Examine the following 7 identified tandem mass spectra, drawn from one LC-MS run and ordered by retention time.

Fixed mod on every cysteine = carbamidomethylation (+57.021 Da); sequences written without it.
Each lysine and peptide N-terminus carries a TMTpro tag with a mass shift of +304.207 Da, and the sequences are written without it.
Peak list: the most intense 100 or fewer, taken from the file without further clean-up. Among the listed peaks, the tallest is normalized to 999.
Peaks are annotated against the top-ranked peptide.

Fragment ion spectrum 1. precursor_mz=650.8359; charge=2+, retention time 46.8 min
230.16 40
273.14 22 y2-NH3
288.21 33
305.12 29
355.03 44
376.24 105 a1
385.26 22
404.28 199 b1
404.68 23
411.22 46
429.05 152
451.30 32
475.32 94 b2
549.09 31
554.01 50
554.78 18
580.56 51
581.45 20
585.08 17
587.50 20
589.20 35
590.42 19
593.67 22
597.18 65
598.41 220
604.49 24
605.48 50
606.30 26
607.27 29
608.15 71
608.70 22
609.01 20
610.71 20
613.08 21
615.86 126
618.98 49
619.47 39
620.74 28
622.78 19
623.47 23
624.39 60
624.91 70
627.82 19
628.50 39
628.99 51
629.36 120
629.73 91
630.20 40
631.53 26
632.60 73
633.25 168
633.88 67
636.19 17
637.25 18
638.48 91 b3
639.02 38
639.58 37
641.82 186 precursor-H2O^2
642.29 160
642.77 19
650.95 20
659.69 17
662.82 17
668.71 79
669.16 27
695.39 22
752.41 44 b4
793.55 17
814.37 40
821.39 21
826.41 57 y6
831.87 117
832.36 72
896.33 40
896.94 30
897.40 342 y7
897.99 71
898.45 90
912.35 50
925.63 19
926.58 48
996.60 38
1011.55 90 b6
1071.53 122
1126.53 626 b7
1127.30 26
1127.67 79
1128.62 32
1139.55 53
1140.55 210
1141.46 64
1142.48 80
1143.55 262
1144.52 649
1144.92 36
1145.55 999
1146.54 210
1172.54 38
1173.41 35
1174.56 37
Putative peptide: VAYNCVDR
How sure: near certain

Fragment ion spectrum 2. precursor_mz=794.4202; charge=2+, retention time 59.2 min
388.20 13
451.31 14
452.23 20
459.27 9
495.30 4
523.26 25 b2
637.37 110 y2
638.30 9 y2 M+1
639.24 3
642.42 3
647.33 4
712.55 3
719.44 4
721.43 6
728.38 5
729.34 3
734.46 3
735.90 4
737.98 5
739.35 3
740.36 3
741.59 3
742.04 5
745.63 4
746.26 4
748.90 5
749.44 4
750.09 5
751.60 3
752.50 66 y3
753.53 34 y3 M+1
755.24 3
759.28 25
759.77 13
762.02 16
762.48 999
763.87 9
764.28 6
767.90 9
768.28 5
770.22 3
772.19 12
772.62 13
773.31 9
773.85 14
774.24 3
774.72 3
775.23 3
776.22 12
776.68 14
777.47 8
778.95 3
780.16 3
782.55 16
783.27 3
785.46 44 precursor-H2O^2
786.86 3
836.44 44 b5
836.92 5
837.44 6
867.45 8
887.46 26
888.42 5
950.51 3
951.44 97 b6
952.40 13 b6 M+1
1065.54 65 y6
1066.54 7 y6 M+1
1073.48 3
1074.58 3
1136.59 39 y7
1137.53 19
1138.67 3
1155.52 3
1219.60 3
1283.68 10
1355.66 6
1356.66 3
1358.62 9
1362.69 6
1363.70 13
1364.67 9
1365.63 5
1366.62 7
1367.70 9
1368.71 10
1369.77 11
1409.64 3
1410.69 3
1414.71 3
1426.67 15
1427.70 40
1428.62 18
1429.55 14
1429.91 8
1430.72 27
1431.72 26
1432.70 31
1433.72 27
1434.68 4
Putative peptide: M[+15.9949]APTDDWK
How sure: near certain

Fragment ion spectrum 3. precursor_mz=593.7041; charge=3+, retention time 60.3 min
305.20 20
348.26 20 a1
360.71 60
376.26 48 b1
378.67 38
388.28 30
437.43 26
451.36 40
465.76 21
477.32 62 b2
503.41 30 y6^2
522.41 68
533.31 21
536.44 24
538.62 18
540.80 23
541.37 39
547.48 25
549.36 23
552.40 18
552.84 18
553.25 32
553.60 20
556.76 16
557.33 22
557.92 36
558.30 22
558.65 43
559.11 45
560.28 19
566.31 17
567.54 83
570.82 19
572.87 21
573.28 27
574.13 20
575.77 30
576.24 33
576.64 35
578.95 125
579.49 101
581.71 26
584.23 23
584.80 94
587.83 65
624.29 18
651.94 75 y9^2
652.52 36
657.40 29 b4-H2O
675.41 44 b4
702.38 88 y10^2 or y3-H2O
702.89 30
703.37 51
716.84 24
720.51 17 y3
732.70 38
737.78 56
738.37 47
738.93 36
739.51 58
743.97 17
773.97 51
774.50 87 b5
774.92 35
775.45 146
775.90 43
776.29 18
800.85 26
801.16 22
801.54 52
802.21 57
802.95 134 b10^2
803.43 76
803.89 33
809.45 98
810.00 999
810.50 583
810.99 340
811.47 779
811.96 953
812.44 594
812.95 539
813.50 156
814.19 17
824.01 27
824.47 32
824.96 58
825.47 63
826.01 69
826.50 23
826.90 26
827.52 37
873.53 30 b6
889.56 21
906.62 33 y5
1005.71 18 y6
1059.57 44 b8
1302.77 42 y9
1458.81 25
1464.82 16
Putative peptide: ATPTVVGEIKR
How sure: very likely

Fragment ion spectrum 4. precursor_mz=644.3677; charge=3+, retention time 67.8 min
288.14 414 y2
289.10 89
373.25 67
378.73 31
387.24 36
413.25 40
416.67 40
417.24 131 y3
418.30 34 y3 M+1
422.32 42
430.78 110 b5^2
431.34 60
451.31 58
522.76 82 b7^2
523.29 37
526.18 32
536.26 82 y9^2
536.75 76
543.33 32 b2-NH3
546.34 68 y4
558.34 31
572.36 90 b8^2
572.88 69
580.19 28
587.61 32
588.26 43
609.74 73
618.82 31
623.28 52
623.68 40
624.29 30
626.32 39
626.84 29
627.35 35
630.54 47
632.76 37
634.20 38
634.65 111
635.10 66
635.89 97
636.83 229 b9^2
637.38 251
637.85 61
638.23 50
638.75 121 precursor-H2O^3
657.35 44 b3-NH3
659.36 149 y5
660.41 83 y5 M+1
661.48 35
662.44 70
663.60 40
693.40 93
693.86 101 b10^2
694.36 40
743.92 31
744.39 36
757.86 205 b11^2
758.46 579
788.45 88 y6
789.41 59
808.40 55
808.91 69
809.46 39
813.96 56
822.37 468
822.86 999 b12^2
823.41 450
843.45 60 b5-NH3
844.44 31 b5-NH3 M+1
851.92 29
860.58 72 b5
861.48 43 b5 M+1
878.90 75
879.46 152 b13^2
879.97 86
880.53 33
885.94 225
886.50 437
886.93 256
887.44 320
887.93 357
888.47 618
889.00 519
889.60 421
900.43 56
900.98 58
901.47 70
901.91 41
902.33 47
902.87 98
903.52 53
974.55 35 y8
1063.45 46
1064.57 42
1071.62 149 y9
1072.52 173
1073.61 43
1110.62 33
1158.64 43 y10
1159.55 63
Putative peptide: RVNVSPSVELEELR
How sure: near certain

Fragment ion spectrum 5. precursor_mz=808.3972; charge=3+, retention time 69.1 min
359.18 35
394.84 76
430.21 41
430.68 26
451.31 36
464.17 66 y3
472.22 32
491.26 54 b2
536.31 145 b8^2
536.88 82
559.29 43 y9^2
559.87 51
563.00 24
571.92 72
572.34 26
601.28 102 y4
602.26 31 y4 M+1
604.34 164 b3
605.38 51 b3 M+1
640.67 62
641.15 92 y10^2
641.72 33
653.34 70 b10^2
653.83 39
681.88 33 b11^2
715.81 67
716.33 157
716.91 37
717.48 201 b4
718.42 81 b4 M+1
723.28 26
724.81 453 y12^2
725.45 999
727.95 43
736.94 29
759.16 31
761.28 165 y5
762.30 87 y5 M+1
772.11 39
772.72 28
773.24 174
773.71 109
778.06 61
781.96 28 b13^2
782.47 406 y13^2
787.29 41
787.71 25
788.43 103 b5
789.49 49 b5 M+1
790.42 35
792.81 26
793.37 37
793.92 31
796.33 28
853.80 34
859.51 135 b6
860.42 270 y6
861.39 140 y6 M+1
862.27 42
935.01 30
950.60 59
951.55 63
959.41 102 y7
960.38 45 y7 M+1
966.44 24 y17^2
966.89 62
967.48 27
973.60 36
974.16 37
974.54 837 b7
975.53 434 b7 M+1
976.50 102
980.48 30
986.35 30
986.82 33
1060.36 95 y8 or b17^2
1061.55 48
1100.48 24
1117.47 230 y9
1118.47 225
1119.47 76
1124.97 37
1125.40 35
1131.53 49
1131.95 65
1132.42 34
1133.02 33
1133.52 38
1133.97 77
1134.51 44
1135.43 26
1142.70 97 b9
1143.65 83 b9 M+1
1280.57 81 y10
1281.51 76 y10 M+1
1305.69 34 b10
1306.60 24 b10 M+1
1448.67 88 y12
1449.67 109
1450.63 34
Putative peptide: ADLIAADPAYGTVVCHCER at M+1
How sure: near certain

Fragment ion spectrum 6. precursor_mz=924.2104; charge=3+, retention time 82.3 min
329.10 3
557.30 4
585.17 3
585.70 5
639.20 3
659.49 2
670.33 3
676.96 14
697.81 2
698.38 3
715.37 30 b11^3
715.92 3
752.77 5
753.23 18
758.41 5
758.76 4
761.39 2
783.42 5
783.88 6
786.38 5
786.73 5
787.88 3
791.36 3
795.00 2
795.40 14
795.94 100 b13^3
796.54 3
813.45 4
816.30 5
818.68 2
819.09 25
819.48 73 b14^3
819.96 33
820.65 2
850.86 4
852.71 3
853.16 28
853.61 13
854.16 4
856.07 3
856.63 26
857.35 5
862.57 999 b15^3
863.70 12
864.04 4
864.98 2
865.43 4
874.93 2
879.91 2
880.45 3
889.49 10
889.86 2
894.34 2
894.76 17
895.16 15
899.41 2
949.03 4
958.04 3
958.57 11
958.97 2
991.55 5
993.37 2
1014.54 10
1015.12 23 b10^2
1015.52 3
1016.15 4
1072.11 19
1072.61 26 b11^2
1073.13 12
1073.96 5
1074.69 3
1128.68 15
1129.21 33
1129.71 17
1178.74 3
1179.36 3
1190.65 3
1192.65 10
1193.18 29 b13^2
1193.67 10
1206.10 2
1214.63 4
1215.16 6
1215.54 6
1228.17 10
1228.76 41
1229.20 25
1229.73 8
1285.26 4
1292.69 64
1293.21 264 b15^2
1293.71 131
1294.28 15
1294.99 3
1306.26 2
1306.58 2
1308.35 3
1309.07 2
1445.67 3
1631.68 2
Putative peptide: KKPEGIYSVIDLQAEPA
How sure: very likely

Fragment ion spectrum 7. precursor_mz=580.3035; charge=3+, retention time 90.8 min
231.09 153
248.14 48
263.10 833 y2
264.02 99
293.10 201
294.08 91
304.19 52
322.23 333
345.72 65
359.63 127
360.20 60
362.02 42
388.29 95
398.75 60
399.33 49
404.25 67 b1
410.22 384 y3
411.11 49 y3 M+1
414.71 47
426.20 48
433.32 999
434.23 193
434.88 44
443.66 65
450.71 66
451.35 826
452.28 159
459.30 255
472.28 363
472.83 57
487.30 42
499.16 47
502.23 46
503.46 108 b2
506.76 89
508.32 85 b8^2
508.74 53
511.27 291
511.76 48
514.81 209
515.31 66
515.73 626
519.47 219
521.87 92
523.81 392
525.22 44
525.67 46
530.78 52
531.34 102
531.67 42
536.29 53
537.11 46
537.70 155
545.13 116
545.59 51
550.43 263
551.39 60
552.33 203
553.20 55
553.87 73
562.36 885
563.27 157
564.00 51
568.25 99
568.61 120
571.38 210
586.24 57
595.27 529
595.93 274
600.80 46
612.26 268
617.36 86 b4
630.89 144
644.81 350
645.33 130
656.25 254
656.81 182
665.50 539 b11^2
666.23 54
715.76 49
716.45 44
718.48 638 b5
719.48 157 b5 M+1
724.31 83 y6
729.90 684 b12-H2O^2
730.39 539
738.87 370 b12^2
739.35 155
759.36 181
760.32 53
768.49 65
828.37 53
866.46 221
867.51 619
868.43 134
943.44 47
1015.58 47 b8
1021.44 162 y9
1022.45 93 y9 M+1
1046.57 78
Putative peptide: VVGGTPAEQGEFPF
How sure: very likely

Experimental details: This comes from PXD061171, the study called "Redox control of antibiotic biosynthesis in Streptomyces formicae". Species: Streptomyces formicae. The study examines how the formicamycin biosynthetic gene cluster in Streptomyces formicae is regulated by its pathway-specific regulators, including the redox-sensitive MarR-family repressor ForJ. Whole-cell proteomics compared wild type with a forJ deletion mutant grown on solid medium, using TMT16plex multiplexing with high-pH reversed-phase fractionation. The sample: material: whole-cell biomass; medium: SFM agar; time: 5 days growth. Digested with trypsin. Instrument = Orbitrap Eclipse; fragmentation = CID. Fragment masses are of low resolution, good to about 0.5 m/z.